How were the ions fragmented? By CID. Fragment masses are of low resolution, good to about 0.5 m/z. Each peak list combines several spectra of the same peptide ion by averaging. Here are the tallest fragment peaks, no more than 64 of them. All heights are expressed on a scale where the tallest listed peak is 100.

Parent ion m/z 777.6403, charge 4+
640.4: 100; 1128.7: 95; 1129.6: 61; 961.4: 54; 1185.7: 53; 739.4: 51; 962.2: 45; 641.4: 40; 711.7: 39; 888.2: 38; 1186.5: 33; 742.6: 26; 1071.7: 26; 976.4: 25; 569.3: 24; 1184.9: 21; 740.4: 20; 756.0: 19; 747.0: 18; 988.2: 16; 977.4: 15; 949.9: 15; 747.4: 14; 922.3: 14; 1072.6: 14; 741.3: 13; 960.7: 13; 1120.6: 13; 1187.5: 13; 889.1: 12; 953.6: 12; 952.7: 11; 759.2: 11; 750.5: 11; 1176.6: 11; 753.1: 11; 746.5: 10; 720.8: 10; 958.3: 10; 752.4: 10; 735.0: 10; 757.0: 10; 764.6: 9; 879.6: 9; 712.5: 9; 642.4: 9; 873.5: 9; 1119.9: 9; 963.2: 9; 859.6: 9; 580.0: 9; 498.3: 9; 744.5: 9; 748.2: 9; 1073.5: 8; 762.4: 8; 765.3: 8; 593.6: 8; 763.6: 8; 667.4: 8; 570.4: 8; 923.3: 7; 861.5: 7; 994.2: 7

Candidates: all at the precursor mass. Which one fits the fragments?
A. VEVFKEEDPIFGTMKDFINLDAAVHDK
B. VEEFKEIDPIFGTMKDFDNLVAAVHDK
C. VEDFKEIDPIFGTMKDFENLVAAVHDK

Candidate C: VEDFKEIDPIFGTMKDFENLVAAVHDK. Match counts for b and y ions: 21 for A, 13 for B and 25 for C.

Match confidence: confident
Assignments: 498.3 y4 | 569.3 y5 | 570.4 y5 iso1 | 593.6 b10²⁺ | 640.4 y6 | 641.4 y6 iso1 | 667.4 b11²⁺ | 711.7 y19³⁺ | 739.4 y7 | 740.4 y7 iso1 | 746.5 b13²⁺ | 859.6 y15²⁺ | 861.5 b7 | 888.2 y16²⁺ | 961.4 y17²⁺ | 976.4 b8 | 977.4 b8 iso1 | 1071.7 b18²⁺ | 1128.7 b19²⁺